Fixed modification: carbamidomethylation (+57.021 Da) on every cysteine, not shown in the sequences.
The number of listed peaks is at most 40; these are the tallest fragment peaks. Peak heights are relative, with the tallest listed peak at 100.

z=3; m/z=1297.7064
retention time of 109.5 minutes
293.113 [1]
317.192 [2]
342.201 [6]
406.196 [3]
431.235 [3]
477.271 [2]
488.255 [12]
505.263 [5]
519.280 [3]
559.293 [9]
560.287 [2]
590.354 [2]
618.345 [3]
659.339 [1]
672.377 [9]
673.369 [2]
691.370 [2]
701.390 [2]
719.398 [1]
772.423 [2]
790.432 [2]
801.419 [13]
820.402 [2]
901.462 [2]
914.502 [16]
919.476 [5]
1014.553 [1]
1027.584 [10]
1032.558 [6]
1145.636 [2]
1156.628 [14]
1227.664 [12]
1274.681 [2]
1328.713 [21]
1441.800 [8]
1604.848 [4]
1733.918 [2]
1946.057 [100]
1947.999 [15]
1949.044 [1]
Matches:
#1 RKGNYAERVGAGAPVYLAAVLEYLTAEILELAGNAAR at M+1 (85%)
#2 RKGN[+0.9840]YAERVGAGAPVYLAAVLEYLTAEILELAGNAAR (5%)
The 1 Da shift has two readings: isotope or deamidation.
Modified residues: none | Molecular formula: C174H281N49O52 | Calculated mass: 3889.0850 Da
Fragment annotation for the first candidate:
- y3, 317.192
- y4, 431.235
- y5, 488.255
- y6, 559.293
- y7, 672.377
- y8, 801.419
- y9, 914.502
- y10, 1027.584
- y11, 1156.628
- y12, 1227.664
- y13, 1328.713
- y14, 1441.800
- y15, 1604.848
- y18, 1946.057
- EY internal, 293.113
- VLE internal, 342.201
- LEY internal, 406.196
- VLEY internal, 505.263
- LEYL internal, 519.280

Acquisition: Taxon: Homo sapiens. Spectra were acquired by HCD fragmentation.